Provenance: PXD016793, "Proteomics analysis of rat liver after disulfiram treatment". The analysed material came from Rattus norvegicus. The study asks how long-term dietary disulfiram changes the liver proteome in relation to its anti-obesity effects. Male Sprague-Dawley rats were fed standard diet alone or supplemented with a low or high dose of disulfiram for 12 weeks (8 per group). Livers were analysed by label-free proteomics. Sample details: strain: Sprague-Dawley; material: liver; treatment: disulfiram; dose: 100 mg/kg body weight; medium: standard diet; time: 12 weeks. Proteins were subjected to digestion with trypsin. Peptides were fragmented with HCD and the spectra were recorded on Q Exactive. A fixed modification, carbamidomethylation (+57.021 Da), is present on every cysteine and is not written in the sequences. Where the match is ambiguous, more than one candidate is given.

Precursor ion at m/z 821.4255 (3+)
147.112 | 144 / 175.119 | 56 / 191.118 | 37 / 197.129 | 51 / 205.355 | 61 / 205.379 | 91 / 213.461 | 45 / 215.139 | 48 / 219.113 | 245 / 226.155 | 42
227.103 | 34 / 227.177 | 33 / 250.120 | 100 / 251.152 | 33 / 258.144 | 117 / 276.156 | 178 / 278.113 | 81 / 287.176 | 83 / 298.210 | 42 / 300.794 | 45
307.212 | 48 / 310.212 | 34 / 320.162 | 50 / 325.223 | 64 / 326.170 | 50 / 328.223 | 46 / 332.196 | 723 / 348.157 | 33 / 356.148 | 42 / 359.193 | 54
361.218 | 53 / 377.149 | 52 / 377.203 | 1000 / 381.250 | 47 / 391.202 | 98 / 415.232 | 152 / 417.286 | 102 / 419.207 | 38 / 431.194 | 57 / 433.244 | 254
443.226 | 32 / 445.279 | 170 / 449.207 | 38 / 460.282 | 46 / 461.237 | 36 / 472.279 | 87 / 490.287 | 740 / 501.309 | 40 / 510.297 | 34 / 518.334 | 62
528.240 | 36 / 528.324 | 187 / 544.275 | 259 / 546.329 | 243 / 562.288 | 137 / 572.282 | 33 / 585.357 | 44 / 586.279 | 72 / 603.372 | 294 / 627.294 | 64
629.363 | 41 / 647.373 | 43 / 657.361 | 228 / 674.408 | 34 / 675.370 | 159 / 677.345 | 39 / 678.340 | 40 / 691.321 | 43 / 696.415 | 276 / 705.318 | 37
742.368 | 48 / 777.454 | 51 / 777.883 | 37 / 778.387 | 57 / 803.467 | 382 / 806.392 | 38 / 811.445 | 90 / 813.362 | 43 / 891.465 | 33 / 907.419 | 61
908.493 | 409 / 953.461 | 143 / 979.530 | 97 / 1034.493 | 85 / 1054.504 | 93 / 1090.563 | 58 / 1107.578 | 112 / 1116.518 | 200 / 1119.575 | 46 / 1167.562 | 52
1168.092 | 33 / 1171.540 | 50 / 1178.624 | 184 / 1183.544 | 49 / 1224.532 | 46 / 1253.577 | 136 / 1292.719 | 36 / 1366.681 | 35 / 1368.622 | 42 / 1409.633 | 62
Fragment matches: [(908.49, "y8"), (696.42, "y6"), (1178.62, "y11"), (1107.58, "y10"), (979.53, "y9"), (811.45, "y7"), (1034.49, "b9"), (586.28, "b10²⁺"), (325.22, "b3"), (1090.56, "y10-NH3"), (778.39, "b14²⁺+i"), (175.12, "y1"), (361.22, "y3"), (1171.54, "b10"), (307.21, "b3-H2O"), (742.37, "b13²⁺"), (460.28, "y4"), (226.16, "b2"), (678.34, "b12²⁺"), (777.88, "b14²⁺"), (891.47, "y8-NH3")]
Proposed sequence: KPVTEFATCHLAQAPN[Deamidated]HVVVSR
Confidence: 0.98
Modifications: deamidation on N16
Backbone bonds with an ion: 13 of 21
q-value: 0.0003
Residues the ladder does not order: K1-P2, T4-C9, H17-V18, V20-S21